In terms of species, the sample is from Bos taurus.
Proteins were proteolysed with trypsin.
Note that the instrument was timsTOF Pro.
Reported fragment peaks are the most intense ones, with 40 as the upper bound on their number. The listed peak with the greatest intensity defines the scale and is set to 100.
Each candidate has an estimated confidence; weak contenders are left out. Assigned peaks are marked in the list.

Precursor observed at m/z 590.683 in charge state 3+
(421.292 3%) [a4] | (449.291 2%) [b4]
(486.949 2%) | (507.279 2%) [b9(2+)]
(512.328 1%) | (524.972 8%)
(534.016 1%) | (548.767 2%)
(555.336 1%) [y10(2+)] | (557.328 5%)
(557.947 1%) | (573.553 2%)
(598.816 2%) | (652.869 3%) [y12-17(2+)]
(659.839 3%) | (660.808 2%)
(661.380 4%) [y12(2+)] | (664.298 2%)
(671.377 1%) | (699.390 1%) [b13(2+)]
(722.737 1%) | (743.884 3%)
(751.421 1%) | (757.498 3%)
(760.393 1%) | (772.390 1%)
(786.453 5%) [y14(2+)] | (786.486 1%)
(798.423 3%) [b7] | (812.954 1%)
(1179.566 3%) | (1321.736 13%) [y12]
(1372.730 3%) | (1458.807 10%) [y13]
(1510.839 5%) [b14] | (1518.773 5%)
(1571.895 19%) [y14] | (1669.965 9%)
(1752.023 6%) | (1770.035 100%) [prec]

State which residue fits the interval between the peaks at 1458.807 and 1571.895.
For a gap of 113.088, the match is leucine or isoleucine (L/I), with residue mass 113.084.

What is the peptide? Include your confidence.
VVLHPDHSKVDIGLIK
Estimated probability: 99%
Other possibilities: none found

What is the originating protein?
Haptoglobin (HP, Q2TBU0), residues 231 to 246.

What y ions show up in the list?
y10, y12, y13 and y14.